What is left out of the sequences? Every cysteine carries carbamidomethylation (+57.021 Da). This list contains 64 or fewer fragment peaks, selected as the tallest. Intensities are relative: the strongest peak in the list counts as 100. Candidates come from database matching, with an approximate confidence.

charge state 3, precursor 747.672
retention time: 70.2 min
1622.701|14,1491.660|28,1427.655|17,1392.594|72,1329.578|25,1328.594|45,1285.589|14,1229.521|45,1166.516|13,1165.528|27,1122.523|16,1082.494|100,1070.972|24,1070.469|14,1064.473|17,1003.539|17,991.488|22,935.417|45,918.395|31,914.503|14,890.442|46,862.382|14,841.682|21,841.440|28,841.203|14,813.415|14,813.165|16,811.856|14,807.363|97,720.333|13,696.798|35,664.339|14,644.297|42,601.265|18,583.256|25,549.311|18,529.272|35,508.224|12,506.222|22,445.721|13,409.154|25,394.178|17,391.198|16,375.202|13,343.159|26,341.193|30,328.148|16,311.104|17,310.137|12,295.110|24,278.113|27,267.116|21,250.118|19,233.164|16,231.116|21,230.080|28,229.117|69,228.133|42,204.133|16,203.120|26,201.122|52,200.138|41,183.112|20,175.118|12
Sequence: IDLNYMVYM[+15.9949]FQYDSTHGK, probability 99%
Formula: C101H145N23O31S2
Calculated mass: 2239.9918 Da
Share of listed intensity explained: 69%
Cleavages seen: 13 of 17
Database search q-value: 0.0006
Cleavage: one end was not made by the enzyme
Residues the ladder does not order: L3-Y5, S14-T15, G17-K18
Fragment assignments: 204.133 is y2 | 341.193 is y3 | 529.272 is y5 | 644.297 is y6 | 807.363 is y7 | 935.417 is y8 | 1082.494 is y9 | 1229.521 is y10 | 1392.594 is y11 | 696.798 is y11 2+ | 1491.660 is y12 | 1622.701 is y13 | 811.856 is y13 2+ | 1064.473 is y17 2+ | 229.117 is b2 | 918.395 is y8-NH3 | 1165.528 is y10-CH4SO | 1328.594 is y11-CH4SO | 1427.655 is y12-CH4SO | 201.122 is a2 | 200.138 is internal LN-CO | 203.120 is internal MV-CO | 228.133 is internal LN | 231.116 is internal MV | 250.118 is internal NY-CO | 267.116 is internal YM-CO | 278.113 is internal NY | 295.110 is internal YM | 311.104 is internal YM[+15.9949] | 343.159 is internal DLN | 391.198 is internal LNY | 394.178 is internal YMV | 409.154 is internal NYM | 506.222 is internal DLNY | 508.224 is internal NYMV

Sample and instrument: The specimen is from Mus musculus. Sample conditions: material: tibialis anterior muscle (pooled); extract: diGly (K-ε-GG) ubiquitin remnant peptide enrichment. Proteolysis was carried out with trypsin. The instrument in this experiment was Orbitrap Fusion Lumos; ions were fragmented by HCD.